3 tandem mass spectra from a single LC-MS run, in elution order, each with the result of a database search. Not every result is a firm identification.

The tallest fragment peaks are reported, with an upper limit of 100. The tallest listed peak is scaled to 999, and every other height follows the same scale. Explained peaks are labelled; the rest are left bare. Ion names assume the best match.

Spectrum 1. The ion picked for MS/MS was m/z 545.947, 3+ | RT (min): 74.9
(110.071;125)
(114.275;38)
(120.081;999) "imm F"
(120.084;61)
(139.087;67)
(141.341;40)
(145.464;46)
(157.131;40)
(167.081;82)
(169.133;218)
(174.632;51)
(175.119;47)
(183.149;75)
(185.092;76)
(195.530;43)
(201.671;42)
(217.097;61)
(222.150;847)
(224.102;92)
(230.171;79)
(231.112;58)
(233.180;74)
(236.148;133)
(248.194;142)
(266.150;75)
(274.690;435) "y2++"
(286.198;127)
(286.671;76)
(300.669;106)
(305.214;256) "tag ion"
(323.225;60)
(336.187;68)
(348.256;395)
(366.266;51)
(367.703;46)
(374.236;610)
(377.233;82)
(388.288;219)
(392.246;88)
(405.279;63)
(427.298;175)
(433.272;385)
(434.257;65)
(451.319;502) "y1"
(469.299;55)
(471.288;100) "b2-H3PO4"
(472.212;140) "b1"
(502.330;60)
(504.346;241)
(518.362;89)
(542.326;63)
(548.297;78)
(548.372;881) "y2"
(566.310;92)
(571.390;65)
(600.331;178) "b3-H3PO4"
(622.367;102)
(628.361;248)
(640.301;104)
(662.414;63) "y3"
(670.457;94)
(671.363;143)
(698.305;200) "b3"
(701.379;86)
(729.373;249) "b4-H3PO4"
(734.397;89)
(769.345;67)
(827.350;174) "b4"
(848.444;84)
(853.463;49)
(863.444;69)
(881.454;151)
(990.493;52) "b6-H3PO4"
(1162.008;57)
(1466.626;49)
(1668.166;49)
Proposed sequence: [TMTpro]-S[Phospho]PEEFNPK[TMTpro]
Assignment confidence: 0.98
Mods: a TMTpro tag on the N-terminus, phosphorylation on S1 and a TMTpro tag on K8
Theoretical neutral mass: 1634.8202 Da
Intensity explained: 36%
Bond coverage: 6 of 7

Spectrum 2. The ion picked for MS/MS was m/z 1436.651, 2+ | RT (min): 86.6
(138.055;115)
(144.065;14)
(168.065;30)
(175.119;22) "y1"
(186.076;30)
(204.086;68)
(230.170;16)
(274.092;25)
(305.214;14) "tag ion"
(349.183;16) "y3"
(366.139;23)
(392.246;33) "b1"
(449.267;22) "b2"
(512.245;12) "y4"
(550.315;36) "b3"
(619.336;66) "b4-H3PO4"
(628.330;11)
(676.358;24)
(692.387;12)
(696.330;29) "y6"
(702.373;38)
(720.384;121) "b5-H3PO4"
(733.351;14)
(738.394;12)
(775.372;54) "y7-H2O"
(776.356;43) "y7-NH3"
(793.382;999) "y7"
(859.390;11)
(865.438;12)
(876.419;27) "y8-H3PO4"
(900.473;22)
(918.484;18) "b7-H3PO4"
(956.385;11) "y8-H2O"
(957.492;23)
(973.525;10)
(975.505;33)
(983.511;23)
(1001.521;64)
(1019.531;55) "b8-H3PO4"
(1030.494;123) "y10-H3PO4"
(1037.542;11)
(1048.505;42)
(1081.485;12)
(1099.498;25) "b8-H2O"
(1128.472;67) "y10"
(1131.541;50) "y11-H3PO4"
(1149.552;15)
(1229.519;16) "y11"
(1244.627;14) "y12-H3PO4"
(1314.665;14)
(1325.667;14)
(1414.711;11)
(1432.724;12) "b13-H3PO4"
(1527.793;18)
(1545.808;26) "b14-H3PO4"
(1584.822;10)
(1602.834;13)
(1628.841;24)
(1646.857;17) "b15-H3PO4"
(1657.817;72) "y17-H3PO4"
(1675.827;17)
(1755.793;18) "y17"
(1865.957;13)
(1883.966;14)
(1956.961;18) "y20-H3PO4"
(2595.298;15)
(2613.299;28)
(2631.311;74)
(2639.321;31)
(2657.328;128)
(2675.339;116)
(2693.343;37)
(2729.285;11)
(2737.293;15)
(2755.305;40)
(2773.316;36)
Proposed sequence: [TMTpro]-SGTS[Phospho]TPTTPGSTAITPGT[Phospho]PPSYSSR
Assignment confidence: 0.35
Close rivals: [TMTpro]-SGTSTPTT[Phospho]PGSTAITPGT[Phospho]PPSYSSR (confidence 0.30); [TMTpro]-SGTST[Phospho]PTTPGSTAITPGT[Phospho]PPSYSSR (confidence 0.25); [TMTpro]-SGTSTPT[Phospho]TPGSTAITPGT[Phospho]PPSYSSR (confidence 0.10)

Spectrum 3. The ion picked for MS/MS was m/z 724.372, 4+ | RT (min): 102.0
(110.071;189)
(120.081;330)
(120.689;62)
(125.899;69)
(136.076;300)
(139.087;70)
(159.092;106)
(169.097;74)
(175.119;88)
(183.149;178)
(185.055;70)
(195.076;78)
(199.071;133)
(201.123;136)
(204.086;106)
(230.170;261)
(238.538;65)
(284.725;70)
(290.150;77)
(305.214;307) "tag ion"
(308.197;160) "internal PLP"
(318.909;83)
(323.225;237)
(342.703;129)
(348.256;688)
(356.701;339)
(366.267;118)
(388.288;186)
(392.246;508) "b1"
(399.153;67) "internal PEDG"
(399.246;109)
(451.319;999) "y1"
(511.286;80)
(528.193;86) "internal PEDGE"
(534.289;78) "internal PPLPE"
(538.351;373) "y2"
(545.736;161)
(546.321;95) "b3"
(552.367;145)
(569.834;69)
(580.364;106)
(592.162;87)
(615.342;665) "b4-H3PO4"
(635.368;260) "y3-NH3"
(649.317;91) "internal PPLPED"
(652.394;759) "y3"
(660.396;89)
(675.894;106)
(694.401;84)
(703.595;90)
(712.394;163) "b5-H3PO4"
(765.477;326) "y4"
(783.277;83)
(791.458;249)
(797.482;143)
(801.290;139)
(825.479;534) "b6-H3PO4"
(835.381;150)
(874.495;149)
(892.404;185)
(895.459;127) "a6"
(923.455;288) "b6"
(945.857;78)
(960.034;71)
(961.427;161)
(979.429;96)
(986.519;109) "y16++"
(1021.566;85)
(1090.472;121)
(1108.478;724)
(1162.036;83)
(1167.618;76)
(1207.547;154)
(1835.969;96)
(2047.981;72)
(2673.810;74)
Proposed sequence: [TMTpro]-SPGS[Phospho]PLPPLPEDGEGSEVINSK[TMTpro]
Assignment confidence: 0.90
Mods: a TMTpro tag on the N-terminus, phosphorylation on S4 and a TMTpro tag on K22
Theoretical neutral mass: 2893.4607 Da
Intensity explained: 42%
Bond coverage: 7 of 21

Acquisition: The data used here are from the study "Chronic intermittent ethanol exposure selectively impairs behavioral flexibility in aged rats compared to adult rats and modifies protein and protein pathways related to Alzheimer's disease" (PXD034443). The sample analysed here came from Rattus norvegicus. Conditions of this sample: material: hippocampus; time: aged (70 weeks old at start); extract: phosphopeptide enrichment; tmt mix: ethanol gavage and water gavage rats; fraction: 5. Protease for the digest: trypsin. MS instrument: Q Exactive HF.